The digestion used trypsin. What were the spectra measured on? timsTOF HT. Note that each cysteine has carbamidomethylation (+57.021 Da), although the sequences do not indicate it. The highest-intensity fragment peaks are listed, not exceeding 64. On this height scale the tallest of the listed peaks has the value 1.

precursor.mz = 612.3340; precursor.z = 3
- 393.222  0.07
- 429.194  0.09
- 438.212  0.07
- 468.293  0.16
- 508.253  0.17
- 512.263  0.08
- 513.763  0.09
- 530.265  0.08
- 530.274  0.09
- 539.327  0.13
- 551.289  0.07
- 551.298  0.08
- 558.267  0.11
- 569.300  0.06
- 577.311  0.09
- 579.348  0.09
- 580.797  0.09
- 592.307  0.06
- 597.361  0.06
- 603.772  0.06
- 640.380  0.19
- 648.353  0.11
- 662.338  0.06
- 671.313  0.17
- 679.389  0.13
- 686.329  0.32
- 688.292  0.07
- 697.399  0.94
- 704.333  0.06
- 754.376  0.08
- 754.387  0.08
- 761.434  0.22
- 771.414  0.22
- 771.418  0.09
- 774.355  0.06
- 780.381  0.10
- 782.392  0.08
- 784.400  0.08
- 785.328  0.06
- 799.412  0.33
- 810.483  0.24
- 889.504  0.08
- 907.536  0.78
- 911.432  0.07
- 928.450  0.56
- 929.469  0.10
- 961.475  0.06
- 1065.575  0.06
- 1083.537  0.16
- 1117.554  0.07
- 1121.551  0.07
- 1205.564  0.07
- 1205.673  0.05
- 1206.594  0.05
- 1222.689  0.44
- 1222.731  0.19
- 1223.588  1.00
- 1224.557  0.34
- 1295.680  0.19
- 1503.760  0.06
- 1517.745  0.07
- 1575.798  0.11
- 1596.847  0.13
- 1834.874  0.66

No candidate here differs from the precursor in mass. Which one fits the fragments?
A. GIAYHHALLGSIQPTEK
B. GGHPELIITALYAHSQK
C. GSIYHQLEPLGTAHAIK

GSIYHQLEPLGTAHAIK, option C.

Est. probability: 99%
Peak annotations: {"int AHAI": 393.22, "y4": 468.29, "int HQLE": 508.25, "a5": 530.27, "y5": 539.33, "b5": 558.27, "int PLGTAH": 577.31, "y6": 640.38, "y7-H2O": 679.39, "b6": 686.33, "y7": 697.40, "a7": 771.41, "b7-NH3": 782.39, "b7": 799.41, "y8": 810.48, "y9": 907.54, "b8-NH3": 911.43, "b8": 928.45, "b10-NH3": 1121.55, "b15": 1575.80}